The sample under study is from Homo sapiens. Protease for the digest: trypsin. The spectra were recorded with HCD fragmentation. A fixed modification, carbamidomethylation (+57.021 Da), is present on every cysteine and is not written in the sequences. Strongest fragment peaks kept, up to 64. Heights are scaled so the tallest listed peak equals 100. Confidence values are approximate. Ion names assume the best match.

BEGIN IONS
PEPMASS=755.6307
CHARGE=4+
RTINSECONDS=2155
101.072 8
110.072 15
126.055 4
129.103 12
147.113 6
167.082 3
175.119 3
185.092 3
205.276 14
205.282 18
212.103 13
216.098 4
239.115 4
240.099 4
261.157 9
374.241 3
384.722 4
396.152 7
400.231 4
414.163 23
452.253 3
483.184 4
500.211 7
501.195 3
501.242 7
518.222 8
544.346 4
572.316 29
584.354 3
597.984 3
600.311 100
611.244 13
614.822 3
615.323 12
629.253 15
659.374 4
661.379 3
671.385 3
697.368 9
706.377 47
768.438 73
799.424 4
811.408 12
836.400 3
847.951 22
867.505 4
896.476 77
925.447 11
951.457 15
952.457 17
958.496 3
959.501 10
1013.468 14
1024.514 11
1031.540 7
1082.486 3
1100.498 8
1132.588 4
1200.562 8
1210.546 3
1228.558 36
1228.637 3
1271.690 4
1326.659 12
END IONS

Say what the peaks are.
175.119: y1+, 584.354: y5+, 671.385: y6+, 768.438: y7+, 384.722: y7++, 867.505: y8+, 799.424: y15++, 847.951: y16++, 896.476: y17++, 597.984: y17+++, 501.242: b4+, 600.311: b5+, 697.368: b6+, 811.408: b7+, 1013.468: b9+, 1100.498: b10+, 1228.558: b11+, 1082.486: b10-H2O+, 1210.546: b11-H2O+, 572.316: a5+, 1200.562: a11+, 167.082: internal PS-H2O, 185.092: internal PS, 212.103: internal PN, 216.098: internal SQ, 414.163: internal PNSD, 501.195: internal PNSDS, 629.253: internal PNSDSQ, 101.072: immonium Q

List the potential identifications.
TRENVPNSDSQPPPSCLTTAVPSPSKPR [secure, 99%]

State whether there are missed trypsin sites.
Yes, 1: after R2.

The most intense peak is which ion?
Ion b5+ is the peak at m/z 600.311: the first 5 residues (TRENV), charge 1+.